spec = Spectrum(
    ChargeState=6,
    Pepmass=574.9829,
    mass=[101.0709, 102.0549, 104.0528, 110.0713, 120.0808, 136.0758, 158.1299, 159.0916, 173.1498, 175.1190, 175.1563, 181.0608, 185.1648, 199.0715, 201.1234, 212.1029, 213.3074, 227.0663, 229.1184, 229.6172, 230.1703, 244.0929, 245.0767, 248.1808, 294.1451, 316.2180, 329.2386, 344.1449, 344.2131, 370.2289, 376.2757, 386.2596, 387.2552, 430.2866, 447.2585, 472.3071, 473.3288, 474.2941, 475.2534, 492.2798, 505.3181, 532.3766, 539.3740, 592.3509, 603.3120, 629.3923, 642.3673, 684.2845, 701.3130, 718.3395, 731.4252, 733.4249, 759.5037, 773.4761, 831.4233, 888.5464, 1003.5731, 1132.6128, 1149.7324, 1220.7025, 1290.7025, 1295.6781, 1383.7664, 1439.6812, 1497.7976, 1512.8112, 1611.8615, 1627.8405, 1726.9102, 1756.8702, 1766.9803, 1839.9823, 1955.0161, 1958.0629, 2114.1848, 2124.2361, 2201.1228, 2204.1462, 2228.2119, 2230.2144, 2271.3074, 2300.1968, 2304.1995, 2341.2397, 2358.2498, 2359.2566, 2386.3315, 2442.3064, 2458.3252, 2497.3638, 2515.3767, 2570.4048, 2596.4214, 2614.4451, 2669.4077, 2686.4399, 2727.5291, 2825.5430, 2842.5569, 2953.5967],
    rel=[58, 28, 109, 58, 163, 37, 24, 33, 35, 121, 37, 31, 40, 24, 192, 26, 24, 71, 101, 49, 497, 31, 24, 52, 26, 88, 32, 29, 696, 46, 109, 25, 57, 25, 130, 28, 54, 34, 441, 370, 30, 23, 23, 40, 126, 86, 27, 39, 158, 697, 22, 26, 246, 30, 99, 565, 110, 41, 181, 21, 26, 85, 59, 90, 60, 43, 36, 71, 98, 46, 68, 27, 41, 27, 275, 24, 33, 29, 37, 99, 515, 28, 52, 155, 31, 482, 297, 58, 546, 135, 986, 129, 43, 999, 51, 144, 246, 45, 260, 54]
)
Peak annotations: 2614.45 (y15), 2515.38 (y14), 718.34 (b4), 344.21 (b1), 888.55 (y5), 2271.31 (y12), 230.17 (cleaved tag), 475.25 (b2), 2386.33 (y13), 2842.56 (y17), 759.50 (y4), 2727.53 (y16), 201.12 (internal-DL-28), 120.08 (imm F), 701.31 (b4-17), 2497.36 (y14-18), 447.26 (a2), 603.31 (b3), 175.12 (y1), 1003.57 (y6), 104.05 (imm M), 229.12 (internal-DL), 831.42 (b5), 316.22 (a1), 629.39 (y3-17), 1295.68 (y8), 227.07 (internal-ED-18), 1766.98 (y10), 101.07 (imm Q), 2442.31 (b14), 2953.60 (y18-17), 2825.54 (y17-17), 2596.42 (y15-18), 1132.61 (y7), 136.08 (imm Y), 244.09 (internal-QD), 344.14 (internal-VED), 102.05 (imm E), 472.31 (internal-K[TMT6plex]N), 245.08 (internal-ED), 2124.24 (y11), 532.38 (y2)
Leading candidate: [TMT6plex]-NMQDLVEDFK[TMT6plex]NK[TMT6plex]YEDEINK[TMT6plex]R - 0.99
Modifications: a TMT 6/10/11-plex tag on the N-terminus, a TMT 6/10/11-plex tag on K10, a TMT 6/10/11-plex tag on K12 and a TMT 6/10/11-plex tag on K19
Molecular formula: C140[13C]16H250N34[15N]4O46S
Theoretical neutral mass: 3443.8530 Da
Mass error: +0.2 ppm
Matched intensity: 67%
Bond coverage: 17 of 19
Protein: Keratin, type II cytoskeletal 5 (KRT5, P13647)
Protein positions: 246-265
Protein's organism: Homo sapiens
Observed mass: 3443.854 Da
Residues whose order the peaks leave open: N11-K12, I17-N18

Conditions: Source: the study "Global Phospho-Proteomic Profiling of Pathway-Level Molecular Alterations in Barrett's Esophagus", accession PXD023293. The sample analysed here came from Homo sapiens. Conditions of this sample: material: esophageal biopsy; multiplexed: Barrett's esophagus, paired adjacent normal and non-Barrett's control biopsies. Proteolytic enzyme: trypsin. Source instrument: Q Exactive HF-X. Multiply charged fragments may be listed at their singly charged m/z, since the data were charge-deconvoluted.